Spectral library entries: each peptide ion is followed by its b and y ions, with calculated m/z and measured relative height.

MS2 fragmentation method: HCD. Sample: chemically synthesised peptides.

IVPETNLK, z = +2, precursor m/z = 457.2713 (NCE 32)
- '147.113': 0.14 (y_1)
- '213.160': 0.21 (b_2)
- '260.197': 0.05 (y_2)
- '351.195': 1.00 (y_6^2)
- '374.240': 0.07 (y_3)
- '475.287': 0.26 (y_4)
- '604.330': 0.22 (y_5)
- '701.383': 0.87 (y_6)
- '800.451': 0.01 (y_7)

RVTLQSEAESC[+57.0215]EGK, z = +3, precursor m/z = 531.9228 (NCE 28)
- '147.113': 0.16 (y_1)
- '204.134': 0.17 (y_2)
- '299.687': 0.10 (b_5^2)
- '333.177': 0.03 (y_3)
- '343.203': 0.12 (b_6^2)
- '357.224': 0.26 (b_3)
- '407.725': 0.04 (b_7^2)
- '443.243': 0.05 (b_8^2)
- '470.309': 0.63 (b_4)
- '493.208': 0.13 (y_4)
- '580.240': 0.66 (y_5)
- '598.367': 0.72 (b_5)
- '685.399': 0.27 (b_6)
- '709.282': 0.62 (y_6)
- '719.330': 0.05 (y_13^2)
- '780.319': 1.00 (y_7)
- '814.442': 0.37 (b_7)
- '885.479': 0.12 (b_8)
- '909.362': 0.16 (y_8)
- '996.394': 0.39 (y_9)

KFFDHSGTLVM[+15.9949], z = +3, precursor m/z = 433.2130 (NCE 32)
- '166.053': 1.00 (y_1)
- '265.122': 0.08 (y_2)
- '276.171': 0.02 (b_2)
- '338.166': 0.03 (b_5^2)
- '381.682': 0.03 (b_6^2)
- '410.193': 0.08 (b_7^2)
- '423.239': 0.01 (b_3)
- '438.200': 0.08 (y_8^2)
- '460.717': 0.19 (b_8^2)
- '517.259': 0.06 (b_9^2)
- '538.266': 0.06 (b_4)
- '675.325': 0.07 (b_5)
- '762.357': 0.02 (b_6)
- '819.378': 0.03 (b_7)
- '920.426': 0.16 (b_8)
- '1033.510': 0.08 (b_9)

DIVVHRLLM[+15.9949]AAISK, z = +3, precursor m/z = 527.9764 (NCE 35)
- '147.113': 0.43 (y_1)
- '229.118': 1.00 (b_2)
- '234.145': 0.63 (y_2)
- '328.187': 0.26 (b_3)
- '347.229': 0.16 (y_3)
- '360.711': 0.03 (b_6^2)
- '417.253': 0.04 (b_7^2)
- '418.266': 0.05 (y_4)
- '473.795': 0.03 (b_8^2)
- '489.303': 0.07 (y_5)
- '509.808': 0.14 (y_9^2)
- '547.313': 0.14 (b_9^2)
- '578.337': 0.73 (y_10^2)
- '582.832': 0.24 (b_10^2)
- '618.350': 0.14 (b_11^2)
- '627.871': 0.85 (y_11^2)
- '636.339': 0.05 (y_6)
- '677.405': 0.98 (y_12^2)

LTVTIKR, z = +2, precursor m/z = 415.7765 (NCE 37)
- '175.119': 0.61 (y_1)
- '215.139': 0.20 (b_2)
- '259.176': 0.14 (y_4^2)
- '303.214': 0.15 (y_2)
- '308.711': 0.05 (y_5^2)
- '359.235': 0.02 (y_6^2)
- '416.298': 0.27 (y_3)
- '517.346': 1.00 (y_4)
- '616.414': 0.77 (y_5)
- '717.462': 0.54 (y_6)